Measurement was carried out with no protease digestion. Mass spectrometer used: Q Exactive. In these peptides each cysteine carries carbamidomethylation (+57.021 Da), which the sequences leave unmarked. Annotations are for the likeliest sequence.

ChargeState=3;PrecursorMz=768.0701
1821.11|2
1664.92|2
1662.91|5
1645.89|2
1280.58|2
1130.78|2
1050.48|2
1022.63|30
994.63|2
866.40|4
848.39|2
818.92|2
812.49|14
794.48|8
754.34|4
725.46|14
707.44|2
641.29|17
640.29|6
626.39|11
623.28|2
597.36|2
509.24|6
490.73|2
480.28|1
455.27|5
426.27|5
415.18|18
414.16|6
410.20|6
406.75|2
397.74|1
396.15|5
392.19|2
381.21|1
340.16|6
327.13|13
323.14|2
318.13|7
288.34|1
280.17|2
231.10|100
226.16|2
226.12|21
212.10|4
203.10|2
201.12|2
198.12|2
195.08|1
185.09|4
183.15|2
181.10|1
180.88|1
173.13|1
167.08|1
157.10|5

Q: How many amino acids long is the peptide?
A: Its length is 22 residues.

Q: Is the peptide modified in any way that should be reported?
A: No, none.

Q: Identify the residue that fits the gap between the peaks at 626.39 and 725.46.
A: Delta = 99.07; match: valine (V) (residue mass 99.07).

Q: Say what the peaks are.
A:
231.10 → y2 +PD
318.13 → y3 +S
415.18 → y4 +P
640.29 → y6 +PQ
754.34 → y7 +N
1280.58 → y12
226.16 → b2 +KP
426.27 → b4 +TV
626.39 → b6 +TV
725.46 → b7 +V
812.49 → b8 +S
406.75 → b8^2
455.27 → b9^2 +P
1022.63 → b10 +L
1662.91 → b16
707.44 → b7-18
794.48 → b8-18
397.74 → b8-18^2
1645.89 → b16-17
994.63 → a10
157.10 → int(SP-28)
167.08 → int(SP-18)
173.13 → int(TV-28)
185.09 → int(SP)
198.12 → int(PQ-28)
201.12 → int(TV)
212.10 → int(PN)
226.12 → int(PQ)
327.13 → int(PND)
340.16 → int(NPQ)
410.20 → int(PQPS)
414.16 → int(PNDS)
597.36 → int(PTVTVV)
641.29 → int(PNDSIN)

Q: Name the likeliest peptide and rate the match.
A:
1. KPTVTVVSPLPNDSINPQPSPD: high

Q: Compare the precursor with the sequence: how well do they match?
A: The calculated m/z comes out at 768.0690, for an error of +1.4 ppm.

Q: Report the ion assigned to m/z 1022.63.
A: m/z: 1022.63 | Ion: b10 | Description: the first 10 residues (KPTVTVVSPL), charge 1+

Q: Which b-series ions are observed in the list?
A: b2, b4, b6, b7, b8, b9, b10 and b16.

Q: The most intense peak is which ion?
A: Ion: y2. m/z: 231.10. Corresponds to the last 2 residues (PD), charge 1+.